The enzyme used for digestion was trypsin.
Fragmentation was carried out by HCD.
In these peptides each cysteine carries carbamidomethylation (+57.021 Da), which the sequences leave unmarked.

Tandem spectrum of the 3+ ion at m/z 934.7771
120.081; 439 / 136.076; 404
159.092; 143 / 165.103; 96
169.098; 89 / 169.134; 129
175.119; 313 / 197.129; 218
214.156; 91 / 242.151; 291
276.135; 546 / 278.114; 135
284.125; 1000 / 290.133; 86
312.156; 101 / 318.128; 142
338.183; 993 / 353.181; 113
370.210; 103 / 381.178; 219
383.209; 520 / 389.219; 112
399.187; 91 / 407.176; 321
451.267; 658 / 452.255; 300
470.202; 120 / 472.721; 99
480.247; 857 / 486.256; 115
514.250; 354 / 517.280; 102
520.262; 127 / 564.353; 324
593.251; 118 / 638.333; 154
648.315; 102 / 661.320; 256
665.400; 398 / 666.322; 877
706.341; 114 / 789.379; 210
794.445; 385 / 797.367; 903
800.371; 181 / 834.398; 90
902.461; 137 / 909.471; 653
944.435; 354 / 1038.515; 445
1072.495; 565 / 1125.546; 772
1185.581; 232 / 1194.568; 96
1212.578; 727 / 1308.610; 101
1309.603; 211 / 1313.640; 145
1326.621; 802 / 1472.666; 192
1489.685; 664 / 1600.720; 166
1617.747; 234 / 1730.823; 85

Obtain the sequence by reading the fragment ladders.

The neutral mass is 2801.309 Da for the 3+ precursor at m/z 934.7771.

In the y series, reading runs from the C-terminus and begins at water plus a proton (19.018):
y1 175.119: +156.101 = R
y2 338.183: +163.064 = Y
y3 451.267: +113.084 = L/I
y4 564.353: +113.086 = L/I
y5 665.400: +101.047 = T
y6 794.445: +129.045 = E
y7 909.471: +115.026 = D
y8 1038.515: +129.044 = E
y9 1125.546: +87.031 = S
y10 1212.578: +87.032 = S
y11 1326.621: +114.043 = N
y12 1489.685: +163.064 = Y
y13 1617.747: +128.062 = Q
y14 1730.823: +113.076 = L/I
Remaining mass between the last y ion and MH+: 1071.49 = a stretch that the mass alone does not identify

b series, read from the N-terminus, beginning at a proton (1.007):
b2 169.098: +168.091 = perhaps A + P (order unknown)
b3 284.125: +115.027 = D
b4 381.178: +97.053 = P
b5 480.247: +99.069 = V
b6 666.322: +186.075 = W
b7 797.367: +131.045 = M
b8 944.435: +147.068 = F
b9 1072.495: +128.060 = Q
b10 1185.581: +113.086 = L/I
b11 1313.640: +128.059 = Q

What the steps support is [168.091 Da]DPVWMFQLQYNSSEDETLLYR; they leave the rest open. I and L are not distinguished.

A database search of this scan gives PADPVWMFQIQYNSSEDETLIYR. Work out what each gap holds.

The gap of 168.091 is PA, calculated 168.090.
Its calculated mass is 2801.301 Da, and the precursor gives 2801.309.

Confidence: high
Peak labels: 284.125 is b(3), 338.183 is y(2), 797.367 is b(7), 666.322 is b(6), 480.247 is b(5), 1326.621 is y(11), 1125.546 is y(9), 1212.578 is y(10), 1489.685 is y(12), 451.267 is y(3), 909.471 is y(7), 1072.495 is b(9), 276.135 is int FQ, 383.209 is int PVW, 1038.515 is y(8), 120.081 is immonium F, 136.076 is immonium Y, 665.400 is y(5), 794.445 is y(6), 514.250 is int PVWM, 944.435 is b(8), 564.353 is y(4), 407.176 is int MFQ, 175.119 is y(1), 452.255 is a(5), 242.151 is int QI, 661.320 is int PVWMF, 1617.747 is y(13), 1185.581 is b(10), 381.178 is b(4), 197.129 is int PV, 1309.603 is y(11)-NH3, 789.379 is int PVWMFQ, 1472.666 is y(12)-NH3, 800.371 is y(13)-H2O++, 1600.720 is y(13)-NH3, 638.333 is a(6), 1313.640 is b(11), 159.092 is immonium W, 318.128 is int WM, 278.114 is int YN, 169.134 is int PV-CO, 520.262 is int MFQI, 353.181 is a(4), 389.219 is int FQI, 370.210 is int QIQ, 517.280 is int FQIQ, 648.315 is b(6)-H2O, 1308.610 is y(11)-H2O, 312.156 is int DPV, 1194.568 is y(10)-H2O, 214.156 is int QI-CO, 169.098 is b(2), 290.133 is int WM-CO, 1730.823 is y(14)